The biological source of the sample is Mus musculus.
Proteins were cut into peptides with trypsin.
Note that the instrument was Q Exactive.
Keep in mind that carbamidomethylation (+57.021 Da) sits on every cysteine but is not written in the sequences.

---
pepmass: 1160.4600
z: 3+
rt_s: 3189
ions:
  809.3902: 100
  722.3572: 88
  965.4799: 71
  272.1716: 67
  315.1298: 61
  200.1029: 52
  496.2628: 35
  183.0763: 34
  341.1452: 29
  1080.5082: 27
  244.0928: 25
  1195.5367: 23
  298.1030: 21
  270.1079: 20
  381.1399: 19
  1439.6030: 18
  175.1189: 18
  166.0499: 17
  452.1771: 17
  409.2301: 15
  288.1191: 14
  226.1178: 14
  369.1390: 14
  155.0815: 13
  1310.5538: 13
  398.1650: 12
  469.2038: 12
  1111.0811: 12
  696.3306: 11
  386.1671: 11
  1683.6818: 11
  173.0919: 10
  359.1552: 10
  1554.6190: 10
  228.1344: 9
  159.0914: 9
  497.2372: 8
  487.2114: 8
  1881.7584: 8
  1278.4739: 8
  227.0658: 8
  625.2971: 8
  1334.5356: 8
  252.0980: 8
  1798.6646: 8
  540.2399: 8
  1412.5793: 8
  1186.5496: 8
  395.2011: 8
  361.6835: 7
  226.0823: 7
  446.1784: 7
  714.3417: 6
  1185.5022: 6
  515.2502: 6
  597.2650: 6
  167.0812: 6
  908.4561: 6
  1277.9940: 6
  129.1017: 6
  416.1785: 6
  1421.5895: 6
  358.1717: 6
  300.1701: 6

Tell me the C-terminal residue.
Arginine [R].

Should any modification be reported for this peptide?
Yes, namely phosphorylation on T15.

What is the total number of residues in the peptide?
Length: 31 residues.

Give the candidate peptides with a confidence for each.
AQDATAGVLWNEEDT[Phospho]DEDEDDDGVSPESHPR 0.99

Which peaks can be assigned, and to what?
AT-H2O internal = 155.08 | imm(W) = 159.09 | AT internal = 173.09 | y1 = 175.12 | b2-NH3 = 183.08 | b2 = 200.10 | AGV internal = 228.13 | QD internal = 244.09 | DAT-H2O internal = 270.11 | y2 = 272.17 | DAT internal = 288.12 | b3-NH3 = 298.10 | LW internal = 300.17 | b3 = 315.13 | a4 = 358.17 | DATA internal = 359.16 | y6²⁺ = 361.68 | b4-NH3 = 369.14 | b4 = 386.17 | y3 = 409.23 | QDAT internal = 416.18 | b5-H2O = 469.20 | b5 = 487.21 | y4 = 496.26 | b6-H2O = 540.24 | b7-H2O = 597.27 | b8-H2O = 696.33 | b8 = 714.34 | y6 = 722.36 | y7 = 809.39 | y8 = 908.46 | y9 = 965.48 | y10 = 1080.51 | y11 = 1195.54 | y22-H3PO4²⁺ = 1277.99 | y12 = 1310.55 | y23-H3PO4²⁺ = 1334.54 | y25-H3PO4²⁺ = 1412.58 | y13-H2O = 1421.59 | y13 = 1439.60 | y14 = 1554.62 | y15 = 1683.68

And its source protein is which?
28S rRNA (cytosine-C(5))-methyltransferase (Nop2, Q922K7), residues 155 to 185.

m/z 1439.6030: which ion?
That peak, m/z 1439.6030, is y13: the last 13 residues (EDDDGVSPESHPR), charge 1+.

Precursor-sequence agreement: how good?
Since the calculated m/z is 1160.4604, the error works out to -0.4 ppm.